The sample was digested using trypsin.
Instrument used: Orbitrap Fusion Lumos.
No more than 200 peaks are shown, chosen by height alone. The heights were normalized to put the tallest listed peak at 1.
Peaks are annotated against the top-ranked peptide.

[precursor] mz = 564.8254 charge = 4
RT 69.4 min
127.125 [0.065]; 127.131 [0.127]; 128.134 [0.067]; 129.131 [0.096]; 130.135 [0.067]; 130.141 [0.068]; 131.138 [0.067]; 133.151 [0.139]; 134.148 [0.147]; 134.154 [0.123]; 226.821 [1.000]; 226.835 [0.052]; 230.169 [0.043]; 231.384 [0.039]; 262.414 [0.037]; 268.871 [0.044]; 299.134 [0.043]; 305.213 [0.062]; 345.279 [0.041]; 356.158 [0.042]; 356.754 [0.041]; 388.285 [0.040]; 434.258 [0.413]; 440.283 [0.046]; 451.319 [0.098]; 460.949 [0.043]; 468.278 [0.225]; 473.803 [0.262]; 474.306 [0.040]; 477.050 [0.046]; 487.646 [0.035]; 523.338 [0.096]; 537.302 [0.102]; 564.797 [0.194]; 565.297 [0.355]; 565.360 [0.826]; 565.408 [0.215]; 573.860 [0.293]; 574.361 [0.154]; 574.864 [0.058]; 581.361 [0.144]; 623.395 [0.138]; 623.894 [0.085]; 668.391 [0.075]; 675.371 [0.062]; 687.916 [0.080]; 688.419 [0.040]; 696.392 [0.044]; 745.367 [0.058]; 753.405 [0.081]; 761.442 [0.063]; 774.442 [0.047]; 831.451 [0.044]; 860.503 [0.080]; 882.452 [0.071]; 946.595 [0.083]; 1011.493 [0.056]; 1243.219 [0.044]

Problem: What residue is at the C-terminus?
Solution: Arginine (R).

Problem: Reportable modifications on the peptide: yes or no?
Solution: Yes. What should be reported: a TMTpro tag on the N-terminus, deamidation on N3 and a TMTpro tag on K13.

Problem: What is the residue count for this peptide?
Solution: Residues: 14.

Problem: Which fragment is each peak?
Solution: 946.595 -> y5, 473.803 -> y5 2+, 523.338 -> y6 2+, 573.860 -> y7 2+, 623.395 -> y8 2+, 687.916 -> y9 2+, 468.278 -> b1, 581.361 -> b2, 696.392 -> b3, 753.405 -> b4, 882.452 -> b5, 1011.493 -> b6, 440.283 -> a1, 668.391 -> a3, 305.213 -> cleaved tag, 127.125 -> reporter ion, 127.131 -> reporter ion, 128.134 -> reporter ion, 129.131 -> reporter ion, 130.135 -> reporter ion, 130.141 -> reporter ion, 131.138 -> reporter ion, 133.151 -> reporter ion, 134.148 -> reporter ion, 134.154 -> reporter ion, 474.306 -> y5 2+ isotope, 574.361 -> y7 2+ isotope, 574.864 -> y7 2+ 2nd isotope, 623.894 -> y8 2+ isotope, 688.419 -> y9 2+ isotope

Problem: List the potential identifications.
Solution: [+304.2071]-YLN[+0.9840]GEEVTVPELK[+304.2071]R
ID confidence: secure, 98%

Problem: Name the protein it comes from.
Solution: Elongation factor G 1 (fusA1, Q6MJ13), residues 235 to 248.

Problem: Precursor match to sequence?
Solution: The calculated value is m/z 564.8237, and the resulting error is +2.9 ppm.

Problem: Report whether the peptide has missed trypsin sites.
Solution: Missed after K13; count 1.